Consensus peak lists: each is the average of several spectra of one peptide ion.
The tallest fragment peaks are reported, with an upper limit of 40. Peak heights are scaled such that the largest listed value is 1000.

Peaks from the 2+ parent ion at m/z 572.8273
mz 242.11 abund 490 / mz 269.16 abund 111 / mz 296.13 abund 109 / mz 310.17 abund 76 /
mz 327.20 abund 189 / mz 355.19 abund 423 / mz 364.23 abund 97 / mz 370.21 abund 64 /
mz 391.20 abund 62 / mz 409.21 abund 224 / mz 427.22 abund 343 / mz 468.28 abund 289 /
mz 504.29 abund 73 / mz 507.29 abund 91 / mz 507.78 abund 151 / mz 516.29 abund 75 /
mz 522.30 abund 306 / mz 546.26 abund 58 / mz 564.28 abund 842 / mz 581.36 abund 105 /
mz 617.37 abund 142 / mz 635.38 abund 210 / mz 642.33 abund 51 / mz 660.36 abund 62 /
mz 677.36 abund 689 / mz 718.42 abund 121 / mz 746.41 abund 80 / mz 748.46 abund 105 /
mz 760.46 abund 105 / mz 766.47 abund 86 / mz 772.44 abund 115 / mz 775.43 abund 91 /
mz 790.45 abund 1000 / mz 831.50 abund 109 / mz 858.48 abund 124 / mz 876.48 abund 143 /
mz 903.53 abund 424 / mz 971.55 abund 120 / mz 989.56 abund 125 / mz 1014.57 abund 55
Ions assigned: 269.16 (y2); 370.21 (y3); 427.22 (y4); 564.28 (y5); 677.36 (y6); 790.45 (y7); 903.53 (y8); 516.29 (y9^2); 242.11 (b2); 355.19 (b3); 468.28 (b4); 581.36 (b5); 718.42 (b6); 775.43 (b7); 876.48 (b8); 989.56 (b9); 409.21 (y4-H2O); 546.26 (y5-H2O); 772.44 (y7-H2O); 1014.57 (y9-NH3); 507.29 (y9-H2O^2); 507.78 (y9-NH3^2); 858.48 (b8-H2O); 971.55 (b9-H2O); 327.20 (a3); 296.13 (int. HGT); 364.23 (int. LLH)
Shortlist:
1. [Acetyl]-AQILLHGTLH, 99%
Modifications: acetylation on the N-terminus; Formula: C52H85N15O14; Protein: Phospholipase D alpha 1 (PLD1, Q43270); Location: 2-11

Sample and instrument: This sample is of Zea mays origin. Fragmentation | CID.